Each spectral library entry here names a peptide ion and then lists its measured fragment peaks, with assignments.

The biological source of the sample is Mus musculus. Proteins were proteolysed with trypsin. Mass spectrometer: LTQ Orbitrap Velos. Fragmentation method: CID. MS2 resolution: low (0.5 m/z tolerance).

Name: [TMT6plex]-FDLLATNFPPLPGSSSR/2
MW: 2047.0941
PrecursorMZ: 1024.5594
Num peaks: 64
492.21 53 b2
493.20 37
551.88 17
590.23 62 y6
591.27 33
605.26 23 b3
606.24 14
691.79 14
708.55 35
709.28 16
718.45 36 b4
719.38 16 b4 13C
765.83 38
789.46 36 b5
790.48 19 b5 13C
800.20 26
821.93 25
850.60 87
881.76 16
886.11 67
887.11 17
897.44 92 y9
898.55 73
899.38 16
942.13 14
950.67 67
951.64 16
986.45 21 b7-H2O
989.25 23
1002.87 23
1004.40 37 b7
1005.50 41
1007.18 33
1009.40 14
1010.30 21
1013.32 15
1014.16 76
1015.07 27
1016.18 33
1035.58 25
1044.51 22 y10
1045.53 26
1094.86 17
1124.58 23
1144.07 15
1151.53 69 b8
1152.54 100
1158.67 17 y11
1159.50 20
1199.54 16
1248.62 14 b9
1254.42 13
1259.60 31 y12
1260.56 43
1330.64 32 y13
1331.61 54
1444.70 32
1454.56 21
1458.69 14 b11
1459.81 74
1556.80 15 y15
1557.84 54
1558.82 19
1672.92 20
Chance of being right: 99%

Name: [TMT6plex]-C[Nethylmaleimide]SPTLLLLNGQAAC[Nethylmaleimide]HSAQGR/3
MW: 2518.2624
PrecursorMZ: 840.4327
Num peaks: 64
419.95 7
431.29 4 y4
485.38 14 b6++
505.53 20
506.56 4
513.27 3 y9++
518.35 6 y5
537.55 33
538.40 10
541.70 8
542.36 4
545.33 4 b2
654.22 3
655.16 8
662.84 6 y12++
684.00 4 b10++
719.40 7 y13++
725.37 8 b4-H2O
743.44 3 b4
763.95 5
765.40 5
774.62 9 b12-H2O++
783.46 14 b12++
808.67 7
811.99 5
821.91 4
825.54 4
827.43 27
828.89 9
832.40 3 y15++
856.42 17 b5
858.48 6
859.68 3
883.34 11 y7
884.41 5 y7 13C
917.52 8
954.33 18 y8
969.44 21 b6
970.50 4 b6 13C
979.96 4
987.70 4
992.97 5
1001.74 5
1003.44 4
1010.96 5
1025.42 13 y9
1036.21 6
1040.86 5
1041.62 37
1042.29 100
1045.22 4 b16++
1068.84 4
1079.32 6
1080.34 6
1082.49 14 b7
1111.98 4
1144.80 8 b18++
1172.94 4
1182.22 4
1195.68 9 b8
1210.48 10 y11
1309.69 4 b9
1324.54 11 y12
1325.59 4 y12 13C
Chance of being right: 99%

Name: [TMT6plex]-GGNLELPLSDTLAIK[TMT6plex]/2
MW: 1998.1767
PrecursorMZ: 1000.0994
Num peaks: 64
376.25 17 y1
489.36 18 y2
543.39 12 y3-NH3 or a4
560.41 31 y3
571.48 12
672.47 10 a5
683.42 11 b5-NH3
700.40 81 b5
702.41 10
774.59 59 y5
775.49 26 y5 13C
785.42 15 a6
813.46 100 b6
814.40 22 b6 13C
817.37 12
827.39 11
830.97 13
872.45 15 y6-NH3
889.51 14 y6
890.65 13
922.81 10
928.73 12
929.67 19
932.58 14
961.34 14
969.18 14
970.24 14
976.55 23 y7
977.51 79
979.07 43
985.07 26
991.20 18 precursor-H2O++
1023.53 15 b8
1030.75 12
1039.75 11
1043.99 10
1053.16 15
1101.14 16
1116.49 12
1125.68 23
1126.52 14
1128.59 16
1129.58 13
1168.77 10
1186.64 87 y9
1187.68 25 y9 13C
1188.59 17
1217.15 13
1225.56 54 b10
1226.43 21 b10 13C
1243.84 13
1299.66 32 y10
1300.83 11 y10 13C
1373.70 11
1429.88 11
1439.66 17 b12
1487.50 26
1510.79 22 b13
1623.95 22 b14
1624.74 10
1841.74 11
1842.83 15
1843.84 15
1844.96 20
Chance of being right: 99%

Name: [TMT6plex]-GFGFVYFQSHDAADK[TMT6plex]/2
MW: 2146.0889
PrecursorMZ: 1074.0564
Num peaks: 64
376.27 45 y1
377.23 12 y1 13C
491.29 14 y2 or b3
562.30 8 y3
610.35 12 a4
633.36 51 y4
634.36 23 y4 13C
638.31 24 b4
639.30 14
709.44 7 a5
737.39 30 b5
738.38 21
748.42 16 y5
885.40 12 y6
886.55 16 b14++
900.48 25 b6
901.50 21
931.29 10
959.56 22
972.46 24 y7
973.49 19 y7 13C
995.24 9
996.12 27
997.23 18
1003.15 8
1042.52 9
1043.55 32
1044.55 12
1047.49 16 b7
1048.43 25
1053.03 100
1054.05 34
1056.60 13
1057.55 14
1065.71 36
1066.81 8
1083.44 10 y8-NH3
1100.50 7 y8
1175.51 18 b8
1176.59 28
1206.57 9
1247.49 23 y9
1248.51 25
1263.56 16
1400.64 13
1410.58 21 y10
1411.55 42
1412.59 8
1510.71 15
1514.65 30 b11
1515.67 82
1516.66 15
1586.62 10
1657.80 14
1714.68 12
1771.73 21 b14
1772.71 92
1773.77 18
1774.80 9
1918.72 8
1990.75 20
1991.69 11
1992.71 15
1993.78 22
Chance of being right: 99%

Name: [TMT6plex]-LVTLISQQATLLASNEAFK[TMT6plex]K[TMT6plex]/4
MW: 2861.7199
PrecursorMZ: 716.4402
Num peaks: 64
230.19 8
367.38 20 y2++
376.24 60 y1
440.94 30 y3++
476.35 13 y4++
507.33 72
531.50 7
556.84 14
559.37 7
560.41 8
562.33 12
563.32 7
592.49 21
598.09 28 y6++
604.28 12
620.30 10
621.13 7
622.12 7
630.41 12
634.17 23
641.58 57 y7++
642.99 19 b10++
668.51 10
674.98 8
677.10 54 y8++
678.29 8
683.83 8
687.88 6
689.51 11
690.72 100 b11-H2O++
693.19 11
694.31 10
699.33 28 b11++
700.23 8
702.07 9
703.04 9
707.35 14
708.04 19
724.77 8
733.62 67 y2
734.63 12 y2 13C
747.44 6
756.21 48 b12++
757.21 10
763.66 12
768.17 14
769.47 23 b5
770.47 10 b5 13C
790.21 17 y10++
791.34 22 b13++
792.07 30
830.15 76
831.21 12
835.23 15 b14++
840.70 29 y11++
867.31 11
876.15 24 y12++
940.22 11 y13++
956.82 21 b16++
992.24 28 b17++
993.04 8
1065.85 14 b18++
1066.61 7
1095.14 8 y16-H2O++
Chance of being right: 99%